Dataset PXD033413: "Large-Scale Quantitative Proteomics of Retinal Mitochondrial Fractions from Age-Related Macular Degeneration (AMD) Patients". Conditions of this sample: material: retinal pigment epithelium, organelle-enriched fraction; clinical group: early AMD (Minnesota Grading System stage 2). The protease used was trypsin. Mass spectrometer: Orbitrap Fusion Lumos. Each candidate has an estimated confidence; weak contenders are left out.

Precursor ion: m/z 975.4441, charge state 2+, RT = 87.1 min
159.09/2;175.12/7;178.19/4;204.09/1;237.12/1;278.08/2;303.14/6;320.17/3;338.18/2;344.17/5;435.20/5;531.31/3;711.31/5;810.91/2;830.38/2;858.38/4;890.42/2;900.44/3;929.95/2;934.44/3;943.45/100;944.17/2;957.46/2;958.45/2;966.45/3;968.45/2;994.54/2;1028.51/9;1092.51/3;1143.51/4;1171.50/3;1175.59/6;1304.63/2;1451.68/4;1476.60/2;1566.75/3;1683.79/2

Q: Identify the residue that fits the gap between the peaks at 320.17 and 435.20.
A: Observed difference: 115.03. Matching residue: aspartate (D). Residue mass: 115.03.

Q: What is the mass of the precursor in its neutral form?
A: Multiplying (m/z − 1.00728) by 2 gives a neutral mass of 1948.874 Da.

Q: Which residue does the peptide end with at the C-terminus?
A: R, arginine.

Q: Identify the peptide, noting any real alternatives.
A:
1. YRDFEFPSEM[Oxidation]TGIWR (firm)

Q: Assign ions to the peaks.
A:
175.12,y1 +R
531.31,y4 +GIW
1092.51,y9
320.17,b2 +YR
435.20,b3 +D
711.31,b5 +FE
858.38,b6 +F
1171.50,b9 +PSE
1476.60,b12 +M[Oxidation]TG
344.17,y2-NH3
890.42,y7-H2O
1028.51,y9-CH4SO
1175.59,y10-CH4SO
1304.63,y11-CH4SO
1451.68,y12-CH4SO
303.14,b2-NH3
830.38,a6
1143.51,a9
943.45,prec-CH4SO++
966.45,prec-H2O++
159.09,imm W

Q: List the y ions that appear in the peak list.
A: y1, y4 and y9.

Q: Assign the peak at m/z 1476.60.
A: For m/z 1476.60, the assignment is b12: the first 12 residues (YRDFEFPSEMTG), charge 1+.

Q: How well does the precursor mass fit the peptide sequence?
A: Calc. m/z 975.4462, error -2.1 ppm.